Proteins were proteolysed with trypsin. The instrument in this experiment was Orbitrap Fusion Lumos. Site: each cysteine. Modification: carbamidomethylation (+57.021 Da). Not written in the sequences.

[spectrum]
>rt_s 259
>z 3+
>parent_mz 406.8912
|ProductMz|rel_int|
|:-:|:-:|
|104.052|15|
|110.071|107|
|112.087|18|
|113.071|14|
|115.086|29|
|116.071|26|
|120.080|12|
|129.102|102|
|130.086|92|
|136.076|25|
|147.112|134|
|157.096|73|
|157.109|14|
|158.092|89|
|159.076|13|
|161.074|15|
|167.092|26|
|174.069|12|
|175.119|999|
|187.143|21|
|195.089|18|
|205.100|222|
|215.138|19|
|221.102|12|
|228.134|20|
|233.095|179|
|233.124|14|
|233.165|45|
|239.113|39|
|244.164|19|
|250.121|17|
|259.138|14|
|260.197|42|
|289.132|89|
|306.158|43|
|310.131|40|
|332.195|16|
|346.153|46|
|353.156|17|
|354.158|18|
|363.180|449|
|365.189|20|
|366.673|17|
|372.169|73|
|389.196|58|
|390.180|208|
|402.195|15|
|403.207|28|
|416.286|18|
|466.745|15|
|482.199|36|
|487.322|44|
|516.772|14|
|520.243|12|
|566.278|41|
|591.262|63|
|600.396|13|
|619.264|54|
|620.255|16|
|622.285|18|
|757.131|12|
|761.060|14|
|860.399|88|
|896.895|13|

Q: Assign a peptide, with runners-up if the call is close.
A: THNEHLAGVLK
Estimated confidence: 0.99

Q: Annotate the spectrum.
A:
110.071  Imm-H
129.102  y1-H2O
130.086  y1-NH3
147.112  y1
221.102  b2-H2O
239.113  b2
244.164  y5++
260.197  y2
310.131  b5++
353.156  b3
366.673  b6++
402.195  b7++
416.286  y4
482.199  b4
487.322  y5
591.262  a5
619.264  b5
860.399  b8